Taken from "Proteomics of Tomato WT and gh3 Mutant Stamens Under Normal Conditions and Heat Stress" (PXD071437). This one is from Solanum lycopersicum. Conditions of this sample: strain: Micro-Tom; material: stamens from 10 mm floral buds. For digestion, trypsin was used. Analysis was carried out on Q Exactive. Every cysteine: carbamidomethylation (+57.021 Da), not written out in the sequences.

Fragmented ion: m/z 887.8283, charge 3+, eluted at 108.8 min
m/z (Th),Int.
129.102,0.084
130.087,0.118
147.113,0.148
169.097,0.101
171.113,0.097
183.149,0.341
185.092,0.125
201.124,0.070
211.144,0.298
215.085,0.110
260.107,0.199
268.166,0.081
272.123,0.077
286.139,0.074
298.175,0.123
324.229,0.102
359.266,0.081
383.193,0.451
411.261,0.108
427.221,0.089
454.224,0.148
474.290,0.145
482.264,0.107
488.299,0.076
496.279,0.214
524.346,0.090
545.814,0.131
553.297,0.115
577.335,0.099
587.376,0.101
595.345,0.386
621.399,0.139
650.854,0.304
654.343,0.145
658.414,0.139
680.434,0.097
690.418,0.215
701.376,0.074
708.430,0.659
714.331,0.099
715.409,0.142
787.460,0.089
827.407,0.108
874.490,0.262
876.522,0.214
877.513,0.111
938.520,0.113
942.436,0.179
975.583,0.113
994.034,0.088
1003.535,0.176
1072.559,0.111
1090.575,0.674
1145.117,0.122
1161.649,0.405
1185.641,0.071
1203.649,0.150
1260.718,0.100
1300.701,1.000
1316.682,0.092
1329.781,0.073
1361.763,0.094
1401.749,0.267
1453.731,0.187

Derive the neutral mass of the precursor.
2660.463 Da, the result of (m/z minus 1.00728) times 3.

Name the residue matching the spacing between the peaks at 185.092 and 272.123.
The spacing of 87.031 matches serine (S), whose residue mass is 87.032.

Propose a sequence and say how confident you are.
SPSPLLLPAVDAVTPLSESEAIDLVK
Match confidence: 0.99
Other contenders: none

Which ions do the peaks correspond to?
y12 1300.701; y10 1090.575; b7 708.430; PAVD internal 383.193; b12 1161.649; b6 595.345; PL-CO internal 183.149; y12 2+ 650.854; PL internal 211.144; y13 1401.749; y8 874.490; b7-H2O 690.418; b9 876.522; y9 1003.535; y11 1203.649; y1 147.113; y4 474.290; PSPLLL internal 621.399; y6 658.414; b2 185.092; SPL internal 298.175; y1-NH3 130.087; PAVDAV internal 553.297; b10 975.583; y10-H2O 1072.559; SPLL internal 411.261; b5 482.264; PLL internal 324.229; y5 587.376; PA internal 169.097; b13 1260.718; b6-H2O 577.335; AV internal 171.113; a7 680.434; b14 1361.763; PLSE internal 427.221; y7 787.460; y1-H2O 129.102; PAV internal 268.166; y3 359.266; b3 272.123; AVD internal 286.139; y13 2+ 701.376; y11-H2O 1185.641; VT internal 201.124

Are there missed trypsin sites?
No, none.

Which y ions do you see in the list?
y1, y3, y4, y5, y6, y7, y8, y9, y10, y11, y12 and y13.

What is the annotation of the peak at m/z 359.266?
m/z 359.266 is identified as y3, representing the last 3 residues (LVK), charge 1+.

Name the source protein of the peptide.
Proteasome subunit beta (LOC101266585, K4BB06), residues 161 to 186.